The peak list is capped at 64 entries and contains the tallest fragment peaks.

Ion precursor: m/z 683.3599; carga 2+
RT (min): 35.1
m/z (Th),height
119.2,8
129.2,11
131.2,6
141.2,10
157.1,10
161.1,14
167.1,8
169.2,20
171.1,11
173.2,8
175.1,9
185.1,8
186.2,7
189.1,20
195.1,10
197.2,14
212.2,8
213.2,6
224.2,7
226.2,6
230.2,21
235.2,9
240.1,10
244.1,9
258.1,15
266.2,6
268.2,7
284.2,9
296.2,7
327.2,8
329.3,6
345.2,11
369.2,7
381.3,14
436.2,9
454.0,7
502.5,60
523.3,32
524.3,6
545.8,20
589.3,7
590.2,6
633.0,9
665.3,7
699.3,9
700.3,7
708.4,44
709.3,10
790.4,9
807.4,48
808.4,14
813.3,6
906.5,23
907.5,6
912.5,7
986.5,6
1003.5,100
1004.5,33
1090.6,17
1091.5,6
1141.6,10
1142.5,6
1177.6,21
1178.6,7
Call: TSSSPVVK[Carbamidomethyl]SFNR (confidence 90%)
Modified residues: carbamidomethylation on K8
Theoretical neutral mass: 1364.7048 Da
Precursor mass error: +0.3 ppm
Share of listed intensity explained: 65%
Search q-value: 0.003
Neutral mass: 1364.705 Da
Peak assignments: 1003.5 y8, 502.5 y8++, 807.4 y6, 708.4 y5, 1004.5 y8 M+1, 523.3 y4, 906.5 y7, 1177.6 y10, 545.8 y9++, 189.1 b2, 1090.6 y9, 258.1 b3-H2O, 161.1 a2, 808.4 y6 M+1, 345.2 b4-H2O, 171.1 b2-H2O, 709.3 y5 M+1, 157.1 y1-H2O, 175.1 y1, 790.4 y6-NH3, 633.0 y11++, 436.2 y3, 912.5 b9-H2O, 589.3 y10++, 1178.6 y10 M+1, 986.5 y8-NH3, 524.3 y4 M+1, 907.5 y7 M+1, 1091.5 y9 M+1

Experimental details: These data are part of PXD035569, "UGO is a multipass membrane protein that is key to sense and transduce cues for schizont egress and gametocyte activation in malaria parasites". This sample is of Plasmodium berghei ANKA origin. The sample: strain: ANKA; material: purified gametocytes; extract: co-immunoprecipitation, on-bead trypsin digest. Enzymatic digestion was performed using trypsin. Data were collected on Orbitrap Fusion Lumos. Low-resolution MS/MS; allow 0.5 m/z on fragment masses.